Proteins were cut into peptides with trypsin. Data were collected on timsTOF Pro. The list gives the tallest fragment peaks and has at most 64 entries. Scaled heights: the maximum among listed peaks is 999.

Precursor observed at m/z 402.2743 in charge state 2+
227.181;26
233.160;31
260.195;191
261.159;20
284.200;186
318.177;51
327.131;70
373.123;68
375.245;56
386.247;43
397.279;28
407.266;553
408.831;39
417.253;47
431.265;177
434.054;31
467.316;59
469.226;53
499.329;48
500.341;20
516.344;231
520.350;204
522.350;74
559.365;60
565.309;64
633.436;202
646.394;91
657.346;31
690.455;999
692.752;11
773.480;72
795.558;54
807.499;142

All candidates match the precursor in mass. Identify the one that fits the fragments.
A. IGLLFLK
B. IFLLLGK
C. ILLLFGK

The peptide is IGLLFLK (A). The number of matched b and y ions is 7 for A, 2 for B and 1 for C.

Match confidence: 99%
Matched peaks:
260.195  y_2
261.159  int(LF)
284.200  b_3
397.279  b_4
407.266  y_3
431.265  int(GLLF)
520.350  y_4
633.436  y_5
690.455  y_6